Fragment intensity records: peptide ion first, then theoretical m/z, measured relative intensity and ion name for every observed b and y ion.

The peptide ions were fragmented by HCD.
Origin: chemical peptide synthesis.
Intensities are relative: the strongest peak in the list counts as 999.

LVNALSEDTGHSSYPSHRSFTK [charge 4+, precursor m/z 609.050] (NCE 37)
147.113 172 y1
213.160 421 b2
248.160 56 y2
327.203 213 b3
388.214 58 y6 2+
395.229 53 y3
398.240 46 b4
480.257 214 y8 2+
482.261 55 y4
531.259 84 y14 3+
561.788 79 y9 2+
638.362 93 y5
641.626 112 y17 3+
648.820 185 y11 2+
679.320 54 y18 3+
717.350 260 y12 2+
737.844 46 b14 2+
745.860 216 y13 2+
775.421 116 y6
796.384 430 y14 2+
853.898 245 y15 2+
862.453 136 y7
918.419 200 y16 2+
943.473 61 b9
959.506 975 y8
961.935 999 y17 2+
1018.477 273 y18 2+
1122.569 252 y9
1209.601 304 y10
1296.633 426 y11
1433.692 82 y12

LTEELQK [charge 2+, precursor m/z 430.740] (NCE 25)
147.113 74 y1
215.139 368 b2
259.153 3 y4 2+
275.171 76 y2
323.674 5 y5 2+
344.182 9 b3
374.198 72 y6 2+
388.255 96 y3
473.224 42 b4
517.298 148 y4
586.308 12 b5
646.341 999 y5
714.367 7 b6
747.388 935 y6

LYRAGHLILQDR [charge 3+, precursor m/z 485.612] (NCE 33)
175.119 413 y1
217.132 33 b3 2+
266.148 15 y4 2+
290.146 40 y2
349.690 831 b6 2+
379.232 27 y6 2+
406.232 589 b7 2+
418.204 285 y3
447.761 29 y7 2+
462.774 154 b8 2+
476.272 60 y8 2+
531.289 999 y4
561.314 99 b5
589.841 46 y10 2+
640.859 36 b11 2+
644.373 791 y5
671.373 157 y11 2+
698.373 688 b6
757.457 169 y6
811.457 116 b7
924.541 21 b8

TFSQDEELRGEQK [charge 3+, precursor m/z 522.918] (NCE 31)
147.113 39 y1
249.123 119 b2
275.171 39 y2
336.155 12 b3
365.714 30 y6 2+
430.235 8 y7 2+
461.235 14 y4
494.757 37 y8 2+
552.270 86 y9 2+
616.299 66 y10 2+
617.337 17 y5
659.815 999 y11 2+
710.821 8 b12 2+
730.421 20 y6
733.350 95 y12 2+
859.463 19 y7
988.506 20 y8
1103.533 74 y9

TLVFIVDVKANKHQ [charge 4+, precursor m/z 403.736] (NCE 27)
147.076 245 y1
215.139 597 b2
275.496 31 y7 3+
284.135 265 y2
299.159 13 y5 2+
313.838 17 y8 3+
314.207 578 b3
346.861 45 y9 3+
363.206 302 y6 2+
384.556 6 y10 3+
412.230 35 y3
412.741 557 y7 2+
433.579 13 y11 3+
461.276 275 b4
470.254 999 y8 2+
519.788 899 y9 2+
526.273 69 y4
574.360 72 b5
576.330 472 y10 2+
597.310 299 y5
649.864 295 y11 2+
699.399 11 y12 2+
725.405 151 y6
824.474 38 y7
939.501 52 y8
1038.569 25 y9

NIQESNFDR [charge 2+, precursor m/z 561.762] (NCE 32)
175.119 501 y1
228.134 317 b2
290.146 88 y2
319.648 10 y5 2+
356.193 86 b3
437.214 153 y3
448.199 19 y7 2+
485.235 20 b4
551.257 170 y4
572.267 25 b5
638.289 619 y5
767.332 745 y6
895.390 999 y7
1008.474 7 y8

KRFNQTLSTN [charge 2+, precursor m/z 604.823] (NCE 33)
133.061 999 y1
234.108 677 y2
285.203 63 b2
321.140 199 y3
388.214 156 b6 2+
434.225 51 y4
444.756 232 b7 2+
488.272 187 b8 2+
535.272 29 y5
546.315 77 b4
663.331 16 y6
674.373 205 b5
775.421 213 b6
777.374 16 y7
888.505 584 b7
975.537 233 b8
1076.585 62 b9

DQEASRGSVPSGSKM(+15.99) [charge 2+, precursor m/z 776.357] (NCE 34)
166.053 203 y1
244.093 181 b2
294.148 268 y2
373.135 96 b3
381.180 90 y3
416.183 25 b8 2+
438.202 90 y4
525.234 79 y5
586.271 29 b12 2+
590.293 49 y12 2+
622.286 524 y6
654.814 24 y13 2+
687.306 90 b6
693.834 32 b14 2+
718.844 109 y14 2+
721.355 30 y7
831.359 124 b8
865.408 37 y9
930.428 999 b9
1108.542 33 y11
1114.512 123 b11
1171.534 125 b12
1258.566 191 b13
1386.661 49 b14

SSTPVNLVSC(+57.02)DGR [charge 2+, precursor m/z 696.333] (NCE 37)
175.071 40 b2
175.119 102 y1
232.140 533 y2
347.167 20 y3
507.198 80 y4
558.777 52 y10 2+
594.230 631 y5
693.298 766 y6
806.383 355 y7
920.425 999 y8
1019.494 264 y9
1116.547 573 y10